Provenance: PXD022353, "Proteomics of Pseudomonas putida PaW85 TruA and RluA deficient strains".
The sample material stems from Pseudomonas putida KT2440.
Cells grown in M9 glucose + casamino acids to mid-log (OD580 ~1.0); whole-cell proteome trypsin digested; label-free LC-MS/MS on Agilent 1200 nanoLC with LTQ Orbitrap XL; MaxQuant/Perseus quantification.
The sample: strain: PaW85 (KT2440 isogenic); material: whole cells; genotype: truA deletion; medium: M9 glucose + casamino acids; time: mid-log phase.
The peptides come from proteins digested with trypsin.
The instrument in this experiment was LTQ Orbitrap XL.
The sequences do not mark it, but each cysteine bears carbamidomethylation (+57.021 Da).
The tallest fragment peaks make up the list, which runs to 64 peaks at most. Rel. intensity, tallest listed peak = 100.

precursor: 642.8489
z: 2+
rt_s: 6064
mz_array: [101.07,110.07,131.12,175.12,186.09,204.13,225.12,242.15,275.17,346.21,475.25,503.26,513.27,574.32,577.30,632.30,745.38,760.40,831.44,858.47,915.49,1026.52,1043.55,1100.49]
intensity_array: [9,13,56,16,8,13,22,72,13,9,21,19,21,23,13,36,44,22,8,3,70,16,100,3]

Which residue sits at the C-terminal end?
R = arginine.

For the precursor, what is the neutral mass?
1283.683 Da, i.e. (m/z − 1.00728) × 2.

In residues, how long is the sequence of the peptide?
It has 11 residues.

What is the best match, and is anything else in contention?
LQQGLLEQAER
Posterior probability: 0.99

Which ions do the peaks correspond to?
y1 175.12
y4 503.26
y5 632.30
y6 745.38
y7 858.47
y8 915.49
y9 1043.55
b2 242.15
y9-NH3 1026.52
y9-H2O(2+) 513.27
y10-H2O(2+) 577.30
b2-NH3 225.12
int QG 186.09
imm. Q 101.07